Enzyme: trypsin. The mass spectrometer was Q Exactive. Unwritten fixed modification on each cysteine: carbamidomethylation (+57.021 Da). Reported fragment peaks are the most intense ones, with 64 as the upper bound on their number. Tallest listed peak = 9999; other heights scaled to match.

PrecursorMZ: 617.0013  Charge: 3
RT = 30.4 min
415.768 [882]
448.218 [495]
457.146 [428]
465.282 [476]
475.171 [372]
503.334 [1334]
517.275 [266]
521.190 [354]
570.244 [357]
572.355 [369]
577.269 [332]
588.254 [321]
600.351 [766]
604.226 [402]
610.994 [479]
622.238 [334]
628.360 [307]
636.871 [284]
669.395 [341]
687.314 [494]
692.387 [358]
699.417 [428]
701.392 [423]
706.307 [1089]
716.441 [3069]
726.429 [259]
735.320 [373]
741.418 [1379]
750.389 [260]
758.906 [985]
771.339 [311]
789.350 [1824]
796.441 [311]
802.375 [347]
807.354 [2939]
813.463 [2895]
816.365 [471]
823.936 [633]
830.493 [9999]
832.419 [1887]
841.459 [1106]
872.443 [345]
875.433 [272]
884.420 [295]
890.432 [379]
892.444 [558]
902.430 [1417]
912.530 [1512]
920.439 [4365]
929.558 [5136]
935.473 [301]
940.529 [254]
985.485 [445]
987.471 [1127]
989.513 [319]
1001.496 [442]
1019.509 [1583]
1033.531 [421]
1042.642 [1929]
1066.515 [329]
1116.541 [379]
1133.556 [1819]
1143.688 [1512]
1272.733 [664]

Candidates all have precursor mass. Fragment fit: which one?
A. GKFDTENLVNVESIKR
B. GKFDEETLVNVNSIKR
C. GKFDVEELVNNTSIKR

Best fit: B

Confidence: 0.99
Peak identities: y7 830.493; y8 929.558; b8 920.439; y6 716.441; b7 807.354; y7-NH3 813.463; y9 1042.642; b7-H2O 789.350; b10 1133.556; b9 1019.509; y8-NH3 912.530; y10 1143.688; b8-H2O 902.430; y4 503.334; b6 706.307; y13++ 758.906; y5-NH3 600.351; y11 1272.733; y14-NH3++ 823.936; a8 892.444; b4 448.218; prec-H2O+++ 610.994; y8++ 465.282; b9-H2O 1001.496; y6-NH3 699.417; y12++ 701.392; DEET internal 475.171; y10++ 572.355; y12-H2O++ 692.387; FDEE internal 521.190; b5 577.269; y11-NH3++ 628.360; y11++ 636.871; y13-NH3++ 750.389